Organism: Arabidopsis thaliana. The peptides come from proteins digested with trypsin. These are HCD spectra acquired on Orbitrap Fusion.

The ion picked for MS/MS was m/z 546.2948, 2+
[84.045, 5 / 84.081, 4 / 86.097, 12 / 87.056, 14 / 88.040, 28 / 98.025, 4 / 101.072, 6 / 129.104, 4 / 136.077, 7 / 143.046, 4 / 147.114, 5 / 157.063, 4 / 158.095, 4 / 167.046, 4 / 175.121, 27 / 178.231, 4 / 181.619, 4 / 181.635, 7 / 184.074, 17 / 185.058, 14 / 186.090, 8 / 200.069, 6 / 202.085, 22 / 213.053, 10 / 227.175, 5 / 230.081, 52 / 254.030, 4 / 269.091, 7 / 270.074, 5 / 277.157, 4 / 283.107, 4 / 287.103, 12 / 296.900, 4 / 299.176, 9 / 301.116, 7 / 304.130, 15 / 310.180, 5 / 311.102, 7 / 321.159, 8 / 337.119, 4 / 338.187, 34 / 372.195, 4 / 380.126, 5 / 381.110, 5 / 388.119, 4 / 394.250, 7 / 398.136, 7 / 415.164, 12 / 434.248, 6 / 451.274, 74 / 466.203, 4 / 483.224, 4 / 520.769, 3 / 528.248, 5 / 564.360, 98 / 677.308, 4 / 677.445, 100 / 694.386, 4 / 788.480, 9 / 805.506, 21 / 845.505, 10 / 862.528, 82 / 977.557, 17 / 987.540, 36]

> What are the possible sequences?
NDGQLIIYR
Confidence: secure

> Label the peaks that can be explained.
mz,ion
84.045,imm Q-NH3
86.097,imm L/I
87.056,a_1+
88.040,imm D
101.072,imm Q
136.077,imm Y
158.095,y_1-NH3+
175.121,y_1+
186.090,internal GQ
202.085,a_2+
213.053,b_2-NH3+
230.081,b_2+
269.091,b_3-H2O+
270.074,b_3-NH3+
277.157,internal IY
287.103,b_3+
299.176,internal GQL
321.159,y_2-NH3+
338.187,y_2+
398.136,b_4-NH3+
415.164,b_4+
434.248,y_3-NH3+
451.274,y_3+
528.248,b_5+
564.360,y_4+
677.445,y_5+
788.480,y_6-NH3+
805.506,y_6+
845.505,y_7-NH3+
862.528,y_7+
977.557,y_8+

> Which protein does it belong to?
Protein TIC 214 (TIC214, P56785), residues 1621 to 1629; it is shared, with other genes numbering 1.

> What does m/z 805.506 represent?
m/z 805.506 = y_6+; the last 6 residues (QLIIYR), charge 1+.